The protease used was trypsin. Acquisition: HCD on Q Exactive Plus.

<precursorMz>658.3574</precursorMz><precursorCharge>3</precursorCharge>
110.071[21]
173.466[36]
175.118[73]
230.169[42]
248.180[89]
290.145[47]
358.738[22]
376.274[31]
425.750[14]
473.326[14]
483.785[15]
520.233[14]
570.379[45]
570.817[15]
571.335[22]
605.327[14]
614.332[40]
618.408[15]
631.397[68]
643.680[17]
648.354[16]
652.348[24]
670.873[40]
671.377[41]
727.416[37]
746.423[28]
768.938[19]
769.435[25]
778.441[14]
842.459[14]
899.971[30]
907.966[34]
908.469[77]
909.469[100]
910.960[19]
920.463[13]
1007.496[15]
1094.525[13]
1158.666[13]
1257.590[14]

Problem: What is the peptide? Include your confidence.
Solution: (+229.16)-K(+229.16)EYSSSSLITEDR
Assignment confidence: confident, 99%

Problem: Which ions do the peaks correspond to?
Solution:
175.118  y1
230.169  tag ion
290.145  y2
358.738  b2^2
483.785  b4^2
520.233  y4
570.817  b6^2
605.327  b7-H2O^2
614.332  b7^2
652.348  parent-H2O^3
670.873  b8^2
671.377  b8^2 13C
727.416  b9^2
768.938  b10-H2O^2
769.435  b10-H2O^2 13C
842.459  b11^2
899.971  b12^2
920.463  y8
1007.496  y9
1094.525  y10
1257.590  y11

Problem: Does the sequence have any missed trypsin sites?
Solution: Missed cleavages: 1; C-terminal to K1.

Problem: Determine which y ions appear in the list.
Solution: y1, y2, y4, y8, y9, y10 and y11.

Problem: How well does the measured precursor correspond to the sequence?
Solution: Calculation gives m/z 658.3579, hence an error of -0.8 ppm.